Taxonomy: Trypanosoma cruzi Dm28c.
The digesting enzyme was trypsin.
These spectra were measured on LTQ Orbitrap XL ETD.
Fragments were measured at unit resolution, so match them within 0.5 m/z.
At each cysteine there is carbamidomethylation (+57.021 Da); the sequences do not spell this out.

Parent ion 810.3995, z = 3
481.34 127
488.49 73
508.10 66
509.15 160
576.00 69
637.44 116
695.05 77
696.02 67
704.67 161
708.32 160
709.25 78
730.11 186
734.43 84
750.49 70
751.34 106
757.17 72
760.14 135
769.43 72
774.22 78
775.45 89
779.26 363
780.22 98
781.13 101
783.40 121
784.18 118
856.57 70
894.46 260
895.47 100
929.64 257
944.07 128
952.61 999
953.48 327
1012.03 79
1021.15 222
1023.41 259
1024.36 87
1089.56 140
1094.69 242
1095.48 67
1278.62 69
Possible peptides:
- QLFHPEQLIS[Formyl]GKEDAANNYAR, 85%
- other, 15%
Precursor mass error: -0.2 ppm | Precursor neutral mass: 2428.177 Da
Peaks accounted for: y5 at 637.44; y6 at 708.32; y7 at 779.26; y8 at 894.46; y9 at 1023.41; y14²⁺ at 775.45; y17²⁺ at 952.61; y18²⁺ at 1021.15; y19²⁺ at 1094.69; y19³⁺ at 730.11; b11 at 1278.62; y18-H2O²⁺ at 1012.03; b4-H2O at 508.10; b4-NH3 at 509.15; b6-H2O at 734.43; b9-NH3 at 1089.56; b12-H2O²⁺ at 695.05; y6 isotope at 709.25; y7 isotope at 780.22; y8 isotope at 895.47; y9 isotope at 1024.36